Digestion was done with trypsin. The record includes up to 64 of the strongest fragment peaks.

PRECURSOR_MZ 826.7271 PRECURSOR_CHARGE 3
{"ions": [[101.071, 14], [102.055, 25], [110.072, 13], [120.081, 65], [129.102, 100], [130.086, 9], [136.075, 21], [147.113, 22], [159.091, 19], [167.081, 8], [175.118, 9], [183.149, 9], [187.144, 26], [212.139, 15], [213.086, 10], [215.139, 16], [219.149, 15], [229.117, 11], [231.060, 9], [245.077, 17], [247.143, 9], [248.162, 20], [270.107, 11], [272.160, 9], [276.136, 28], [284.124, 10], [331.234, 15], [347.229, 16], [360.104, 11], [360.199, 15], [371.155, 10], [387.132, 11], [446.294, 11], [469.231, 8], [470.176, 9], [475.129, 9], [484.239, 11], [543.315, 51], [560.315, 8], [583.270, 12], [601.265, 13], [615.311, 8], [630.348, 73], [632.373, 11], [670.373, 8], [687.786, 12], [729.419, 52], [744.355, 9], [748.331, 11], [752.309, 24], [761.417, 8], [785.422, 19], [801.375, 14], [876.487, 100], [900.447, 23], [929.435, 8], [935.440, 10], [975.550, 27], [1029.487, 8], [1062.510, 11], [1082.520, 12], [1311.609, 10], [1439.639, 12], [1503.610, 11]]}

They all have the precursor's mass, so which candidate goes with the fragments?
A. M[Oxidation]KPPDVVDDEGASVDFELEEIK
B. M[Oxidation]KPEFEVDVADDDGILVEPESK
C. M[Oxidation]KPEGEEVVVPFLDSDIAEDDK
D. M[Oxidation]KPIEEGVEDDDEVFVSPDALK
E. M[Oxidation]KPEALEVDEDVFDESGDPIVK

The peptide is M[Oxidation]KPIEEGVEDDDEVFVSPDALK (D).

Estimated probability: 99%
Peaks accounted for:
102.055  immonium E
120.081  immonium F
129.102  y1-H2O
130.086  y1-NH3
147.113  y1
212.139  b2-CH4SO
213.086  int. PD
219.149  int. VF-CO
229.117  int. VE
231.060  int. DD
245.077  int. ED
247.143  int. VF
272.160  y5++
276.136  b2
284.124  int. PDA
331.234  y3
360.104  int. EDD
371.155  int. SPDA
469.231  int. PIEE
475.129  int. EDDD
543.315  y5
615.311  b5
630.348  y6
687.786  b12++
729.419  y7
744.355  b6
752.309  b13++
801.375  b7
876.487  y8
900.447  b8
975.550  y9
1029.487  b9
1503.610  b13